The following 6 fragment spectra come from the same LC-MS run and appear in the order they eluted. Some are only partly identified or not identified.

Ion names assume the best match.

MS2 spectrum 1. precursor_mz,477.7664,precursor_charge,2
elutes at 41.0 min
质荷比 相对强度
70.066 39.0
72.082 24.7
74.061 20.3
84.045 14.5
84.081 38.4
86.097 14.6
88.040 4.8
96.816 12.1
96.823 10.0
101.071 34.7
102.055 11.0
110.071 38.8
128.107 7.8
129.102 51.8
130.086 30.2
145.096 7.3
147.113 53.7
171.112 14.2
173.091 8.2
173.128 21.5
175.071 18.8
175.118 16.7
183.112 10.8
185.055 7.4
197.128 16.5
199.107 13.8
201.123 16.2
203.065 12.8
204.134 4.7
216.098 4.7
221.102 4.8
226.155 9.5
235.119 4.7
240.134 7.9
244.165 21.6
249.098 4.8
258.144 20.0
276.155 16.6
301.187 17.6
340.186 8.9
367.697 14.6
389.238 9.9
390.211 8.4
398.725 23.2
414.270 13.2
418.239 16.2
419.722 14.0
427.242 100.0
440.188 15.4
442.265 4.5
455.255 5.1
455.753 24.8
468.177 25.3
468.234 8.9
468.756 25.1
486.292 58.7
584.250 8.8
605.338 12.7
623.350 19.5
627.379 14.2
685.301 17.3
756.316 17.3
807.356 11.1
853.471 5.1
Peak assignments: y1 +K (147.113), y2 +P (244.165), y4 +PT (442.265), y5 +K(cam) (627.379), y7 +PE (853.471), y7^2+ (427.242), b2 +TP (199.107), y1-18 (129.102), y1-17 (130.086), y2-18 (226.155), y7-18^2+ (418.239), a1 (74.061), a2 (171.112), precursor-18^2+ (468.756), immonium P (70.066), immonium E-18 (84.045), immonium K-17 (84.081), immonium E (102.055)
Proposed peptides:
  TPEK(cam)PTPK, fair
Precursor neutral mass: 953.518 Da

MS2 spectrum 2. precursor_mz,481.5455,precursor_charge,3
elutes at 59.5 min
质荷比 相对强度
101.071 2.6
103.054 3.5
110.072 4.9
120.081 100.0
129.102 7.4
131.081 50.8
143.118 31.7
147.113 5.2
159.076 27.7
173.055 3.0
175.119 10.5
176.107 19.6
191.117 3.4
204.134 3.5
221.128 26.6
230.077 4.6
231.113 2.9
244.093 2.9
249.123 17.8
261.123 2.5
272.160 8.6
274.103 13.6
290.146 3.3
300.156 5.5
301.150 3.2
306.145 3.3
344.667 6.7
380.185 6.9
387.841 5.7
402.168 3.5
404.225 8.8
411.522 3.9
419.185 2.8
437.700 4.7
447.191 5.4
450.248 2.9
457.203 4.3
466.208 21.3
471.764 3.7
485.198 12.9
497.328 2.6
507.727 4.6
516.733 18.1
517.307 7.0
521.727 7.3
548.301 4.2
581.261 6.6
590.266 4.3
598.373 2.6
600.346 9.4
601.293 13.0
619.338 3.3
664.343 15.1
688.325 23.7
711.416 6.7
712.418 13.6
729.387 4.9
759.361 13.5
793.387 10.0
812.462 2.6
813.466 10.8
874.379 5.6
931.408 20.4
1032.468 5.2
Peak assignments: nothing assigned
Proposed peptides: no peptide assigned
Precursor neutral mass: 1441.615 Da

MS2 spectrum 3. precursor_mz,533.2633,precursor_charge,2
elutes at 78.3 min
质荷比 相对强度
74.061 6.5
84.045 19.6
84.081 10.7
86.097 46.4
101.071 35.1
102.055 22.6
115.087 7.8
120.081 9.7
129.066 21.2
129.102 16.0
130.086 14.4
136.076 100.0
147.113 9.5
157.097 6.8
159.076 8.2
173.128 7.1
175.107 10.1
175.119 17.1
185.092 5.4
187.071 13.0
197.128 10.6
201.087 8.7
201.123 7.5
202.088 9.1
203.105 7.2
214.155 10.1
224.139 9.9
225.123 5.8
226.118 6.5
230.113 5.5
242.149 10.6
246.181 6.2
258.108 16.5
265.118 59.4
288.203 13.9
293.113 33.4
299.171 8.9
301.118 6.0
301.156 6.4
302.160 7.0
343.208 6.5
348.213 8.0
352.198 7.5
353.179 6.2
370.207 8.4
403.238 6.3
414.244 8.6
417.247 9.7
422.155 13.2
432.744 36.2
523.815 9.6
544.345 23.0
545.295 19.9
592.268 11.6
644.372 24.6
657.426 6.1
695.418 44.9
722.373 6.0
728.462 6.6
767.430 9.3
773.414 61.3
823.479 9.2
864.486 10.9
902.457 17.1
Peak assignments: y1 +R (175.119), y2 +L (288.203), y3 +Q(deam) (417.247), y5 +VQ (644.372), y6 +E (773.414), y7 +E (902.457), b2 +YE (293.113), b3 +E (422.155), a2 (265.118), internal QQ(deam)-28 (230.113), internal QQ(deam) (258.108), immonium E-18 (84.045), immonium L/I (86.097), immonium Q (101.071), immonium E (102.055), immonium Y (136.076)
Proposed peptides:
  YEEVQQ(deam)LR, good
  YEEVQ(deam)QLR, speculative
The peaks do not settle the modification site.
Bonds covered: 6 of 7
Precursor neutral mass: 1064.512 Da
Order not shown by the fragments: V4-Q5

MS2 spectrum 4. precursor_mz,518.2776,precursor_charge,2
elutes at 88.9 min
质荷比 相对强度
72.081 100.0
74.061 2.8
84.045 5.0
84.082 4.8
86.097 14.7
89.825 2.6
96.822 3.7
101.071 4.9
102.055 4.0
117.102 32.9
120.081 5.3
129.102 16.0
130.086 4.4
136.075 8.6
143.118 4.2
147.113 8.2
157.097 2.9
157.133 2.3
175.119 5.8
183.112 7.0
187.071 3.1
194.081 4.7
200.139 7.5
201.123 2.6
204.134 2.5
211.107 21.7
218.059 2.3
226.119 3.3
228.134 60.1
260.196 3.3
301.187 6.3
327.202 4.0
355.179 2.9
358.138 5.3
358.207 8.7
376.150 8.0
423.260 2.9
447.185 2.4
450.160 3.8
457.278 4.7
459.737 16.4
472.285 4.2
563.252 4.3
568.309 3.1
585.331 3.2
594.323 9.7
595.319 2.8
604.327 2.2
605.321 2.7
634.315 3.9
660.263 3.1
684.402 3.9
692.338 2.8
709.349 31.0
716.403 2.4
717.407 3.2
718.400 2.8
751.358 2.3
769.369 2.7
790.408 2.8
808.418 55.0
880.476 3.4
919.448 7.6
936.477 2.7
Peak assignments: y1 +K (147.113), y2 +L (260.196), y3 +Y (423.260), y5 +GN (594.323), y6 +N(deam) (709.349), y6^2+ (355.179), y7 +V (808.418), y8 +Q (936.477), b2 +VQ (228.134), b3 +V (327.202), y1-18 (129.102), y1-17 (130.086), y8-17 (919.448), b2-17 (211.107), a2 (200.139), internal N(deam)GNY (450.160), immonium V (72.081), immonium Q-17 (84.045), immonium K-17 (84.082), immonium L/I (86.097), immonium Q (101.071), immonium Y (136.075)
Proposed peptides:
  VQVN(deam)GNYLK, firm
Bonds covered: 7 of 8
Precursor neutral mass: 1034.541 Da
Order not shown by the fragments: G5-N6

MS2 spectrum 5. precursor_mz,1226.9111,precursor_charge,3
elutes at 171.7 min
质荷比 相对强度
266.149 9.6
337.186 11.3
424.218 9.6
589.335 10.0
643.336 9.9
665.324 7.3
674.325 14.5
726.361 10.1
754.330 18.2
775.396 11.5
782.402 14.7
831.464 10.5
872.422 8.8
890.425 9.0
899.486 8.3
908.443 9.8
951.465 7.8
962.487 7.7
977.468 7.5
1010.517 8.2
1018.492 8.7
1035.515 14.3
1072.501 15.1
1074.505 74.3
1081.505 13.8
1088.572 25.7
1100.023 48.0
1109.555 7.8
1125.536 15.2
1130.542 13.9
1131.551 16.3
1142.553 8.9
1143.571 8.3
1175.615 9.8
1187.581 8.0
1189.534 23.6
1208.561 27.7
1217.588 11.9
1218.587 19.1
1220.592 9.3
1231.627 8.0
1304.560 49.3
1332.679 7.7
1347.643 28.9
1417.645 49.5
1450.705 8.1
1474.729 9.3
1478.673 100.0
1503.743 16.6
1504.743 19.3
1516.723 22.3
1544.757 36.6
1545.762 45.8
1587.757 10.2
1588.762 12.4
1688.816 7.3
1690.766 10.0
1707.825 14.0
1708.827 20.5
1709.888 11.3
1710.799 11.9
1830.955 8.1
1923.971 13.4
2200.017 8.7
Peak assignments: y5 (589.335), y7 +AD (775.396), y8 +D (890.425), y9 +S (977.468), y10 +P (1074.505), y11 +D (1189.534), y12 +D (1304.560), y13 +L (1417.645), y14 +V (1516.723), y15 +A (1587.757), y16 +T (1688.816), y22^2+ (1100.023), b5 (643.336), b8 +PDY (1018.492), b10 +TV (1218.587), b11 +E (1347.643), b11^2+ (674.325), b12 +M (1478.673), b15^2+ +PPA (872.422), b17^2+ +AS (951.465), b21^2+ (1130.542), b11-18^2+ (665.324), b20-17^2+ (1072.501), internal PPA (266.149), internal PPAA (337.186), internal PPAAS (424.218), y15 isotope (1588.762)
Proposed peptides:
  MQNLRPDYTVEMPPAASSTAVLDDPSDADLEATR selected as M+2, firm
Bonds covered: 18 of 33
Precursor neutral mass: 3677.711 Da (M+2 peak)
Order not shown by the fragments: M1-R5, P6-Y8, T9-V10, P13-A15, A16-S17, A28-D29, L30-R34

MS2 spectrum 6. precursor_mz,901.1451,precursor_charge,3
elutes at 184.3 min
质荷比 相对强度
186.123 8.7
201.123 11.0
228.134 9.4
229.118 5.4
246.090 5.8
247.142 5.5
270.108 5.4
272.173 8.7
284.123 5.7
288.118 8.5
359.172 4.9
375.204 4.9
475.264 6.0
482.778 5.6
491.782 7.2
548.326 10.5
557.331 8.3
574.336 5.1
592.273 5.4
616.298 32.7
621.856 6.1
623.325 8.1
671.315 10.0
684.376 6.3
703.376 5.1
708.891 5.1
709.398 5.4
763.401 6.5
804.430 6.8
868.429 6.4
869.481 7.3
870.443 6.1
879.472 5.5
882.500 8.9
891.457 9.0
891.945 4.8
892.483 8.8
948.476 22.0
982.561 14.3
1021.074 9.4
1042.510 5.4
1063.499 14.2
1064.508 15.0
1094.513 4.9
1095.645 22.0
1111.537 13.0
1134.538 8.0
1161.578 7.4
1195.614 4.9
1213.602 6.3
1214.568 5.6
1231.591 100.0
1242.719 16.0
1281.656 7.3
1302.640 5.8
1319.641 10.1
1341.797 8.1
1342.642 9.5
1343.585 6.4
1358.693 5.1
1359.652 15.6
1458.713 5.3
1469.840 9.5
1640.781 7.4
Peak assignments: y4 (475.264), y5 +V (574.336), y6 +E (703.376), y7 +T (804.430), y8 +S (891.457), y9 +G (948.476), y10 +D (1063.499), y11 +A (1134.538), y12 +P (1231.591), y12^2+ (616.298), y13 +Q (1359.652), y14 +V (1458.713), b2 +DL (229.118), b9 (869.481), b10 +L (982.561), b10^2+ (491.782), b11 +L (1095.645), b11^2+ (548.326), b12 +F (1242.719), b12^2+ (621.856), b13 +V (1341.797), b14 +Q (1469.840), y12-18 (1213.602), y12-17 (1214.568), y13-17 (1342.642), y13-18^2+ (671.315), b5-18^2+ (247.142), b10-18^2+ (482.778), a2 (201.123), internal GK (186.123), internal VQ (228.134), internal PAD (284.123), internal FVQ (375.204), y10 isotope (1064.508)
Proposed peptides:
  DLGKPLGSTLLFVQPADGSTEVNSVR selected as M+1, firm
Bonds covered: 15 of 25
Precursor neutral mass: 2700.413 Da (M+1 peak)
Order not shown by the fragments: D1-L2, G3-T9, N23-R26

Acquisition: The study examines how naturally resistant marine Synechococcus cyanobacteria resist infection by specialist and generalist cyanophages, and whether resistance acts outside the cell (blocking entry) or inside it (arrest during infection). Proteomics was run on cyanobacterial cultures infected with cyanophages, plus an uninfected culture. Experimental condition: organism: Synechococcus; treatment: cyanophage infection. Proteins were cut into peptides with trypsin. The fragmentation method was HCD, and the measurements were made on Q Exactive.